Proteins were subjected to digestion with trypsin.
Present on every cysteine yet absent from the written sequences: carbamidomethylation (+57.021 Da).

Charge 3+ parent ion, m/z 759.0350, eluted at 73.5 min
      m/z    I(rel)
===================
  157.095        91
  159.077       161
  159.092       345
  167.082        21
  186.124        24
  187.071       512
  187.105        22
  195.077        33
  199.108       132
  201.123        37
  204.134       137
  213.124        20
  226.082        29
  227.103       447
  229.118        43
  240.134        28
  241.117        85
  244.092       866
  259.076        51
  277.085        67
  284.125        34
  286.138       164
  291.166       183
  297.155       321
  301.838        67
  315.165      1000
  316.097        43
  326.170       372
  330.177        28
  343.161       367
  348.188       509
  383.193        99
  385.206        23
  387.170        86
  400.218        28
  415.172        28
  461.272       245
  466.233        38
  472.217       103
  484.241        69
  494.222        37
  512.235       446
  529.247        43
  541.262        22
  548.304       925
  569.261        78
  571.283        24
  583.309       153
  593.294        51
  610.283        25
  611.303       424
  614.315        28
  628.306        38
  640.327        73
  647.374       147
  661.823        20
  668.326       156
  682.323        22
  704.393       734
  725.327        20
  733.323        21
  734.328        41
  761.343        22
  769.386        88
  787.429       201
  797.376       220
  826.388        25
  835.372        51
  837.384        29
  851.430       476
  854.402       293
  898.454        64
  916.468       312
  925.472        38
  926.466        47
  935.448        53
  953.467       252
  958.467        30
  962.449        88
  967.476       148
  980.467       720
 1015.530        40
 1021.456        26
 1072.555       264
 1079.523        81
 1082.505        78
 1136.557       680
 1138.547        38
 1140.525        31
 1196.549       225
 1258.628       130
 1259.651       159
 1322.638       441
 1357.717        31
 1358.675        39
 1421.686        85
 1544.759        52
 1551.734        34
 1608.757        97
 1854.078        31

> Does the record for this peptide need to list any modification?
Yes. Reportable: oxidation on M15.

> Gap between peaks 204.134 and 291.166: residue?
That is a gap of 87.032, so it matches serine (S) (residue mass 87.032).

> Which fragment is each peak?
mz,ion
204.134,y2
291.166,y3
348.188,y4
461.272,y5
548.304,y6
647.374,y7
704.393,y8
851.430,y9
980.467,y10
1136.557,y12
1322.638,y13
661.823,y13²⁺
187.071,b2
244.092,b3
343.161,b4
569.261,b6
668.326,b7
953.467,b10
1196.549,b12
186.124,y2-H2O
187.105,y2-NH3
330.177,y4-H2O
787.429,y9-CH4SO
916.468,y10-CH4SO
962.449,y10-H2O
1357.717,y14-CH4SO
958.467,y19-NH3²⁺
226.082,b3-H2O
935.448,b10-H2O
159.077,a2
315.165,a4
541.262,a6
640.327,a7
199.108,int PE-CO
201.123,int SL
227.103,int PE
229.118,int EV
259.076,int EM[+15.9949]-H2O
277.085,int EM[+15.9949]
286.138,int EGV
326.170,int VPE
383.193,int EGVP
385.206,int VGEV
472.217,int GEVW
512.235,int PEVGE
611.303,int PEVGEV
159.092,immonium W

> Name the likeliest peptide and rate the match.
GEGVPEVGEVWGVEM[+15.9949]GVSLGSGK
Probability: 99%
Next best: none close

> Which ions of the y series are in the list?
y2, y3, y4, y5, y6, y7, y8, y9, y10, y12 and y13.

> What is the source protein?
Curved DNA-binding protein (SMACR_01860, A0A8S8ZYR5), residues 236 to 258.

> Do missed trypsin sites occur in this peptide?
None present.

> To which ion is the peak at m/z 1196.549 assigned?
mz=1196.549; ion=b12; description=the first 12 residues (GEGVPEVGEVWG), charge 1+